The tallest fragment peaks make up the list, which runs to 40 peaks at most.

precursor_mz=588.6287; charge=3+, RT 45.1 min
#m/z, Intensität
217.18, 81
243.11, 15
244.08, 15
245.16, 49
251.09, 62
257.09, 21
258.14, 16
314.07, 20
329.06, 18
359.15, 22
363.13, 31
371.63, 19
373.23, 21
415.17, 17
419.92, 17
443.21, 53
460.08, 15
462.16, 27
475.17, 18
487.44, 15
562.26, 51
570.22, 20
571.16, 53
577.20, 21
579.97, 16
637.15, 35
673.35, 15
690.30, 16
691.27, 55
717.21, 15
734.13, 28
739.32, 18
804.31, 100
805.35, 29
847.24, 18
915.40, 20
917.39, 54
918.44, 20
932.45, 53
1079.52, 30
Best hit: DYDENPLIIESGTGIK
Certainty: highly likely, 90%
Monoisotopic mass: 1762.8625 Da
Mass error: +1.0 ppm
Protein: L-Lysine--8-amino-7-oxononanoate transaminase (bioK, P53555)
Position in protein: 22-37
Taxon: Bacillus subtilis
Peak identities: y5 at 475.17, y6 at 562.26, y7 at 691.27, y8 at 804.31, y9 at 917.39, b5 at 637.15, b6 at 734.13, b7 at 847.24, y2-NH3 at 243.11, b6-NH3 at 717.21, a2 at 251.09, y8 M+1 at 805.35, y9 M+1 at 918.44

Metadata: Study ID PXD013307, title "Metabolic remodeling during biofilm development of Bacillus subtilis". In terms of species, the sample is from Bacillus subtilis subsp. subtilis NCIB 3610 = ATCC 6051 = DSM 10. Sample details: strain: NCIB 3610; material: pellicle biofilm cells; time: 32 h. The proteins were cleaved with trypsin. MS2 fragmentation method: HCD. Fragment tolerance: 0.5 m/z.